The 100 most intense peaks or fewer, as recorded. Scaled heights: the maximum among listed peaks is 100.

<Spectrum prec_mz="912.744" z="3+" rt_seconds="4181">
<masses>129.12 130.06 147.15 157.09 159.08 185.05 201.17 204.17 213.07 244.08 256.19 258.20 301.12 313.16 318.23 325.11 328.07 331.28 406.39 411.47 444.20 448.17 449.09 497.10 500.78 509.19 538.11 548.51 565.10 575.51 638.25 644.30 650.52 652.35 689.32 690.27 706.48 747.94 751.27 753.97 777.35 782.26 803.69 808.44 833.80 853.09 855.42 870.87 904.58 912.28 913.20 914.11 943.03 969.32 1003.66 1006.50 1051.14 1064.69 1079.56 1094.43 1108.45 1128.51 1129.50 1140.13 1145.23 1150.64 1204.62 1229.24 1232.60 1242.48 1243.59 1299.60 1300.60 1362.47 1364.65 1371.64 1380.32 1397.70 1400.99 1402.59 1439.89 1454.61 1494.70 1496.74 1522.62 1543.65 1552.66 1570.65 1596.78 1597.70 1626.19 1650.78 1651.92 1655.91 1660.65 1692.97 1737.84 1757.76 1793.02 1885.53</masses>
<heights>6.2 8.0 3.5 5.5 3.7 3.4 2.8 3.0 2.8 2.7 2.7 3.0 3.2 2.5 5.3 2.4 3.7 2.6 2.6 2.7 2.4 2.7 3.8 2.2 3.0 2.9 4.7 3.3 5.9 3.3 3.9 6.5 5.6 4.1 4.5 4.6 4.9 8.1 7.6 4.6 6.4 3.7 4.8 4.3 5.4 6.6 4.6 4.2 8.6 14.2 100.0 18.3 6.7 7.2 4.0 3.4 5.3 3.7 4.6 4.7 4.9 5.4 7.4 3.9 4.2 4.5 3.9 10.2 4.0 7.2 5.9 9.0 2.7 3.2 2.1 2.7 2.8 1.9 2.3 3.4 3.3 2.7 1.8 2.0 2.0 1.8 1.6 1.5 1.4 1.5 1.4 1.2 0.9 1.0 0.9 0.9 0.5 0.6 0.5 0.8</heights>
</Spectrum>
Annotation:
y1	147.15
y2	204.17
b2	244.08
b3	301.12
y3	318.23
b4	448.17
y4	449.09
y14 2+	747.94
b7	751.27
y7	782.26
y17 2+	943.03
b10	1128.51
y21 2+	1145.23
b11	1242.48
b11 isotope	1243.59
b13	1454.61
y14	1494.70
y16	1737.84
Sequences that fit: {"SRGFGFVTFENPDDAKDAMMAMNGK": "99%"}
Share of listed intensity explained: 16%; Stretches of unproven order: S1-R2, G5-V7, P12-D13, D14-A18, M19-A21

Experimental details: This sample is of Xenopus laevis origin. Recorded for this sample: material: egg extract; extract: biotinylated H3.3 N-terminal tail peptide pull-down, streptavidin beads. Proteolytic enzyme: trypsin. Acquisition: HCD on Orbitrap Fusion. Expect fragment mass errors of up to 0.5 m/z.